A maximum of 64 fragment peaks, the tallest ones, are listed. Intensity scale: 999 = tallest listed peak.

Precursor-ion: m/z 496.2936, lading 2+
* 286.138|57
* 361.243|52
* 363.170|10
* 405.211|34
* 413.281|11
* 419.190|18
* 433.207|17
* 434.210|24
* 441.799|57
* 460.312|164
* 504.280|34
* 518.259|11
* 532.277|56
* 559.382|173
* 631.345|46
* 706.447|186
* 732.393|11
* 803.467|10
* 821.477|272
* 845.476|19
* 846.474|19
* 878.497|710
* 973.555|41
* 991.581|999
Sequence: IGDFVVK(hib)K
Assignment confidence: 90%
Elemental formula: C47H78N10O13; Theoretical neutral mass: 990.5750 Da; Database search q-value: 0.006
Assigned peaks: 361.243 (y2+), 460.312 (y3+), 559.382 (y4+), 706.447 (y5+), 821.477 (y6+), 878.497 (y7+), 286.138 (b3+), 433.207 (b4+), 532.277 (b5+), 631.345 (b6+), 845.476 (b7+), 803.467 (y6-H2O+), 405.211 (a4+), 504.280 (a5+), 991.581 (precursor+), 419.190 (internal-GDFV), 846.474 (b7+ isotope)

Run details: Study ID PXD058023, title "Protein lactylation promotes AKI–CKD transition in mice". The sample under study is from Mus musculus. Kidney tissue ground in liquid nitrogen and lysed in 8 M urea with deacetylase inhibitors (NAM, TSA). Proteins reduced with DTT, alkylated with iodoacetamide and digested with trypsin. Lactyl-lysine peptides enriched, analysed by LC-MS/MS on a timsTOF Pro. Experimental condition: material: kidney. Proteins were cut into peptides with trypsin. Acquisition was done on timsTOF Pro. Fragments with a clear isotope pattern were recalculated as singly charged ions.